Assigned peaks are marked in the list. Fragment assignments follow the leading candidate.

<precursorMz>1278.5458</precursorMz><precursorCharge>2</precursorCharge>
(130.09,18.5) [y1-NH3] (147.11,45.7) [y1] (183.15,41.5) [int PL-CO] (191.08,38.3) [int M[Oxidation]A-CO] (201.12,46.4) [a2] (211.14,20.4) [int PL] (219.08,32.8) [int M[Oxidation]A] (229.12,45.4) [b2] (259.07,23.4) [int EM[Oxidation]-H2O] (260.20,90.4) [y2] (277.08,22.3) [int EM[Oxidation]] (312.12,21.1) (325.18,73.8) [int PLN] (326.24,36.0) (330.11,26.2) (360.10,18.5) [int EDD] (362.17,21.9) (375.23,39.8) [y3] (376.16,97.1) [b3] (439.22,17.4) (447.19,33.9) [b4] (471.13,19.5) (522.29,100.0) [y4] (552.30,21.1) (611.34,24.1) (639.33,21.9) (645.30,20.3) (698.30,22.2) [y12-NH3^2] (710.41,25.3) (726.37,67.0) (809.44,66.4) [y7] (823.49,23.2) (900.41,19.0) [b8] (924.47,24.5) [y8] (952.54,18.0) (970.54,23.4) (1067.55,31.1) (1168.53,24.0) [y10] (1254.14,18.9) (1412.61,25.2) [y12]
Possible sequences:
- VEM[Oxidation]APLNEEDDEDEDSTVFDIK	99%
Modifications: oxidation on M3
Monoisotopic mass: 2555.0745 Da
Precursor error: +1.0 ppm
Explained intensity: 69%
Residues the ladder does not order: V1-E2, P5-E8, E9-D10, D11-E12, D13-E14, S16-V18

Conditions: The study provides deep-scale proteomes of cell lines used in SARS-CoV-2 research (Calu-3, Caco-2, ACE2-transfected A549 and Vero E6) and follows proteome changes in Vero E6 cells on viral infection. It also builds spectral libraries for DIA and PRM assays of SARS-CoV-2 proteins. Proteolytic enzyme: trypsin. The measurements were made on Orbitrap Fusion Lumos.